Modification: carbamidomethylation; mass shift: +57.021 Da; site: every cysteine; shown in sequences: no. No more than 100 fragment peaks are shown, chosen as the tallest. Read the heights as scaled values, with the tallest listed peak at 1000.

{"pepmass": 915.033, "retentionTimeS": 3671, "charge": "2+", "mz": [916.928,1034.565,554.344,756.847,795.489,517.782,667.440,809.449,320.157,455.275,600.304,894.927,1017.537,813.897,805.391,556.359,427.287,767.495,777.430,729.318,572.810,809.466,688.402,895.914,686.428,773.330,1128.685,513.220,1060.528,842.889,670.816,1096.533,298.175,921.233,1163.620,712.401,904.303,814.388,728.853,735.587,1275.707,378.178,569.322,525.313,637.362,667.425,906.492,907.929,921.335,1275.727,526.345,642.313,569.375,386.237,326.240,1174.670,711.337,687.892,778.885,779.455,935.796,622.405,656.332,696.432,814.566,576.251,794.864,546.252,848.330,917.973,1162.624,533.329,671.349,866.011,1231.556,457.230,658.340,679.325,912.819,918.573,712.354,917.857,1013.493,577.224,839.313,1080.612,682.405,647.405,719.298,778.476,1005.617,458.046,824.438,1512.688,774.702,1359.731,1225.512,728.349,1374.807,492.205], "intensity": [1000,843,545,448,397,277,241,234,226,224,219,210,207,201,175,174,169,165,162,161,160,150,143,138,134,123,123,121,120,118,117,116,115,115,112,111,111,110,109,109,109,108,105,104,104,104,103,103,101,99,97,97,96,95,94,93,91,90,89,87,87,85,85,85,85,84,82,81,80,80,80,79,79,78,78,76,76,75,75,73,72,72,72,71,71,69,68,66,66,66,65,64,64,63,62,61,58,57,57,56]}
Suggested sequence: VLIEVLQPLIAEHQAR (90%)
Modified residues: none; Monoisotopic mass: 1828.0571 Da; Share of listed intensity explained: 30%
Identified fragments:
m/z 326.240: b3
m/z 427.287: a4
m/z 455.275: b4
m/z 517.782: y9^2+
m/z 554.344: b5
m/z 572.810: y10-18^2+
m/z 667.440: b6
m/z 687.892: y12^2+
m/z 711.337: y6
m/z 767.495: a7
m/z 778.476: b7-17
m/z 795.489: b7
m/z 824.438: y7
m/z 1005.617: b9
m/z 1017.537: y9-17
m/z 1034.565: y9
m/z 1162.624: y10
m/z 1163.620: y10 M+1
m/z 1275.707: y11
m/z 1374.807: y12

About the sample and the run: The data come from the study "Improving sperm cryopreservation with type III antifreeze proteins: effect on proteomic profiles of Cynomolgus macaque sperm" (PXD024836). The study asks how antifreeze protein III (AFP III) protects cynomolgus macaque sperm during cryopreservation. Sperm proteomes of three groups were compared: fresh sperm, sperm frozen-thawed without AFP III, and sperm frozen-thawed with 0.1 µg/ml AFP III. The sample was digested using trypsin. Mass spectrometer: timsTOF Pro.